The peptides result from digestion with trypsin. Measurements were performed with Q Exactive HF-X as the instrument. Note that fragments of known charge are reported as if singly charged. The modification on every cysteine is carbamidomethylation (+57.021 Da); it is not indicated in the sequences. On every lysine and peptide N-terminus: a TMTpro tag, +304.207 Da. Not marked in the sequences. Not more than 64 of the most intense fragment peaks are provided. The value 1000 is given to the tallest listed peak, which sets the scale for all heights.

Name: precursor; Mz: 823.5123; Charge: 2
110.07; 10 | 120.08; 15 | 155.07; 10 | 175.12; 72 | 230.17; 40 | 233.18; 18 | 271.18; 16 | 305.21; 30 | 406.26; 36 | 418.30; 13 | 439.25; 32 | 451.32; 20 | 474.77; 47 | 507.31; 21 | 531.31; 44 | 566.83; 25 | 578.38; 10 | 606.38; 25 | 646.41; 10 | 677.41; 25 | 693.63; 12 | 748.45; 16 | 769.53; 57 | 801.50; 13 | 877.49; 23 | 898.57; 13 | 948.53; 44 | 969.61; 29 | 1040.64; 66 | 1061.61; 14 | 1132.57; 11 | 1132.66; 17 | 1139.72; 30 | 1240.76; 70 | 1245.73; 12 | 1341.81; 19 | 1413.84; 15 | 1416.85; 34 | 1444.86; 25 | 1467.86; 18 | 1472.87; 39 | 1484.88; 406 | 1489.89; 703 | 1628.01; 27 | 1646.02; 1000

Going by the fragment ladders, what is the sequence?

With m/z 823.5123 and charge 2+, the precursor has a neutral mass of 1645.010 Da.

y-ion series, C-terminus onward, starting at 19.018 (water plus a proton):
y1 175.12: +156.10 = R
y(n) 769.53: +594.41 = unidentified residues
y(n) 898.57: +129.04 = E
y(n) 969.61: +71.04 = A
y(n) 1040.64: +71.03 = A
y(n) 1139.72: +99.08 = V
y(n) 1240.76: +101.04 = T
Last y ion to whole peptide (MH+): 405.26 = T with the terminal +304.21

Here is the b series, read from the N-terminus and starting from a proton (1.007):
b1 406.26: +405.25 = T with the terminal +304.21
b2 507.31: +101.05 = T
b3 606.38: +99.07 = V
b4 677.41: +71.03 = A
b5 748.45: +71.04 = A
b6 877.49: +129.04 = E
b7 948.53: +71.04 = A
b8 1061.61: +113.08 = L/I
b9 1132.66: +71.05 = A
b10 1245.73: +113.07 = L/I
How far from the last b ion to MH+ minus water? 382.28 = unidentified residues

The complement of y 175.12 lies 226.17 from b 1245.73: tentatively L/I + L/I

So far the sequence reads TTVAAEALAL[gap 226.17]R, with masses in place of the unread parts. Leu and Ile weigh the same, so both are written L.

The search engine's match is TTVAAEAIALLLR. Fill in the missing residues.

LL accounts for the 226.17 gap (calc. 226.168).
Peptide mass: 1645.010 Da (calculated).

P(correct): 99%
Fragment annotation:
mz,ion
175.12,y1
769.53,y7
898.57,y8
969.61,y9
1040.64,y10
1139.72,y11
1240.76,y12
406.26,b1
507.31,b2
606.38,b3
677.41,b4
748.45,b5
877.49,b6
948.53,b7
1061.61,b8
1132.66,b9
1245.73,b10
271.18,y2-NH3
578.38,a3
1646.02,precursor
305.21,tag ion